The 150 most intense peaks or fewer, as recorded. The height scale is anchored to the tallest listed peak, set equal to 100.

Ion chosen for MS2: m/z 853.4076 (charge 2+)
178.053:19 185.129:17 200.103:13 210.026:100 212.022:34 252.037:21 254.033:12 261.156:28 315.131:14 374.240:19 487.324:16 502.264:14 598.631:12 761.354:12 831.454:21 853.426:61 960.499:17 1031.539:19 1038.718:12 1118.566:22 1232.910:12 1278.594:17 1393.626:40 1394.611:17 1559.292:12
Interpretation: IAQDC[Carbamidomethyl]SAETNELLNK [high, 99%]
Bonds covered: 10 of 14; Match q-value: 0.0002; Measured neutral mass: 1704.801 Da; Order not shown by the fragments: I1-A2, T9-E11, N14-K15
Peak annotations:
| m/z | ion |
|---|---|
| 261.156 | y2 |
| 374.240 | y3 |
| 487.324 | y4 |
| 831.454 | y7 |
| 960.499 | y8 |
| 1031.539 | y9 |
| 1118.566 | y10 |
| 1278.594 | y11 |
| 1393.626 | y12 |
| 761.354 | y13(2+) |
| 185.129 | b2 |
| 200.103 | int(AQ) |
| 315.131 | int(AQD) |

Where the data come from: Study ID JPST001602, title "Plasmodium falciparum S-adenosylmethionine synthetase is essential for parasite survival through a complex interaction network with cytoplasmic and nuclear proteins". Conditions of this sample: organism: Plasmodium falciparum; strain: NF54; extract: streptavidin pull-down of biotinylated proteins; method: nanoLC-MS/MS Orbitrap Exploris 480 DDA positive mode. The digest was prepared with trypsin. Which fragmentation method? HCD.